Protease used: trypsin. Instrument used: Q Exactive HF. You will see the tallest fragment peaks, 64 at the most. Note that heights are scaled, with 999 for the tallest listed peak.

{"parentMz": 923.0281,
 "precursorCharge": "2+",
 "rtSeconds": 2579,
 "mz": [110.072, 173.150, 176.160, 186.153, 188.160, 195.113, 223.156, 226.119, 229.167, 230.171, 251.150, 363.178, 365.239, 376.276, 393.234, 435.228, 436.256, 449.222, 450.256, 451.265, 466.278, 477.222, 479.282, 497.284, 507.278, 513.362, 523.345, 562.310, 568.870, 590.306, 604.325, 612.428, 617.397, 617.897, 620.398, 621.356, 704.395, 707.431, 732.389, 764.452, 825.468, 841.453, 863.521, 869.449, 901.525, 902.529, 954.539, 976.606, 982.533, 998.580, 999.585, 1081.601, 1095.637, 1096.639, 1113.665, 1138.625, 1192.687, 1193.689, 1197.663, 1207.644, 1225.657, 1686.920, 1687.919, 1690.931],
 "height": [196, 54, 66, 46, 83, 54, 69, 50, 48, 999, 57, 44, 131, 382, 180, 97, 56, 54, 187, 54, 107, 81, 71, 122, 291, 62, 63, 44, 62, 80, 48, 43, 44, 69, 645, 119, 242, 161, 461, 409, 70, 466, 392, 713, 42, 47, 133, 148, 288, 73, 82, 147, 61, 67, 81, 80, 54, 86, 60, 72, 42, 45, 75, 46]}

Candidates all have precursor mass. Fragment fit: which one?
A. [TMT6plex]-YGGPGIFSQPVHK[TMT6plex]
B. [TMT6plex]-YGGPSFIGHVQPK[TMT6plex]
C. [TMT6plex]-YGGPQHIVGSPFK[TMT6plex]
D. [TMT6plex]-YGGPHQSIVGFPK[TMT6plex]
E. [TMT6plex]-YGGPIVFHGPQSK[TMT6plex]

Answer: C ([TMT6plex]-YGGPQHIVGSPFK[TMT6plex]). Matching the b and y ions to the spectrum gives 6 for A, 6 for B, 19 for C, 11 for D and 6 for E.

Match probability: 0.99
Fragment assignments: 230.171 is cleaved tag | 869.449 is b6 | 620.398 is y3 | 841.453 is a6 | 732.389 is b5 | 764.452 is y5 | 863.521 is y6 | 376.276 is y1 | 507.278 is b3 | 982.533 is b7 | 704.395 is a5 | 110.072 is H immonium | 450.256 is b2 | 393.234 is b1 | 707.431 is y4 | 976.606 is y7 | 1081.601 is b8 | 954.539 is a7 | 365.239 is a1 | 435.228 is b6^2 | 1113.665 is y8 | 1138.625 is b9 | 1207.644 is b10-H2O | 479.282 is a3 | 223.156 is int. HI-CO | 1096.639 is y8-NH3 | 523.345 is y2 | 1197.663 is a10 | 251.150 is int. HI | 226.119 is int. PQ | 604.325 is b4 | 363.178 is int. PQH | 1225.657 is b10